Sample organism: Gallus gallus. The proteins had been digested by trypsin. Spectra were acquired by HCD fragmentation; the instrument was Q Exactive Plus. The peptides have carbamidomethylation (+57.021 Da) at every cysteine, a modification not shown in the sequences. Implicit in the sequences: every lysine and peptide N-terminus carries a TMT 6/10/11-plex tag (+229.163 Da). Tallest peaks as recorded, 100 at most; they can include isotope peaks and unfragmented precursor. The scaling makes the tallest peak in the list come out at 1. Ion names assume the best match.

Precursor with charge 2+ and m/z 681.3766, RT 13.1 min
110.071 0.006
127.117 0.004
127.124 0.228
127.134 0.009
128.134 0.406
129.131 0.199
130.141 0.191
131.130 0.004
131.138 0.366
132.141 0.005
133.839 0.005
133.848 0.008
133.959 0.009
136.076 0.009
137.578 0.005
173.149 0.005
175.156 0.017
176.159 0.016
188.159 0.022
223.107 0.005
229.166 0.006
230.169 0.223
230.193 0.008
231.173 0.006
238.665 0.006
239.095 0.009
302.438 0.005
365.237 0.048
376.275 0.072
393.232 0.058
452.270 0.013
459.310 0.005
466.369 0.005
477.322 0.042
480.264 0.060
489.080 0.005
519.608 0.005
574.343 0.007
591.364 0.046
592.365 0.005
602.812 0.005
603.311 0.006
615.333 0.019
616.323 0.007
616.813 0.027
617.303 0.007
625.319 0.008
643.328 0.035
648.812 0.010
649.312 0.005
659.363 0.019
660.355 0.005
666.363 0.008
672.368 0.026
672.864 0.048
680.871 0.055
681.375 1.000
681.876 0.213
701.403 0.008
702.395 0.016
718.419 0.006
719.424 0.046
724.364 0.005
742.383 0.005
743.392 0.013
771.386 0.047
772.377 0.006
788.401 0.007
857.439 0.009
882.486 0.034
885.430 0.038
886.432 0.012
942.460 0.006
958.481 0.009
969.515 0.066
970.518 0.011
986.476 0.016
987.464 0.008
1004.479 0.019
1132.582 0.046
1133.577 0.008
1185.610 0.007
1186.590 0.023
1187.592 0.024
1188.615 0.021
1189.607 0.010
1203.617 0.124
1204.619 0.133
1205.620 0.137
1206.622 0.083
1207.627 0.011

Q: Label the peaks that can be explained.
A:
* 127.12 = reporter
* 127.13 = reporter
* 128.13 = reporter
* 129.13 = reporter
* 130.14 = reporter
* 131.13 = reporter
* 131.14 = reporter
* 132.14 = reporter isotope
* 136.08 = Y immonium
* 230.17 = intact tag
* 231.17 = intact tag isotope
* 365.24 = a1
* 376.28 = y1
* 393.23 = b1
* 452.27 = a2
* 459.31 = y2-H2O
* 477.32 = y2
* 480.26 = b2
* 574.34 = y3-NH3
* 591.36 = y3
* 592.37 = y3 isotope
* 615.33 = a3
* 625.32 = b3-H2O
* 643.33 = b3
* 672.37 = precursor-H2O++
* 672.86 = precursor-NH3++
* 681.38 = precursor++
* 681.88 = precursor++ isotope
* 702.40 = y4-NH3
* 719.42 = y4
* 743.39 = a4
* 771.39 = b4
* 857.44 = a5
* 882.49 = y5
* 885.43 = b5
* 886.43 = b5 isotope
* 958.48 = a6
* 969.52 = y6
* 970.52 = y6 isotope
* 986.48 = b6

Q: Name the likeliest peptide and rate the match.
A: YSYQNTK, probability 0.99

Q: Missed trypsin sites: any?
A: The peptide contains none.

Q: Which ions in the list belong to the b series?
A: b1, b2, b3, b4, b5 and b6.

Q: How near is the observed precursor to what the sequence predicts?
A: The m/z should be 681.3769 in theory, so the error is -0.5 ppm.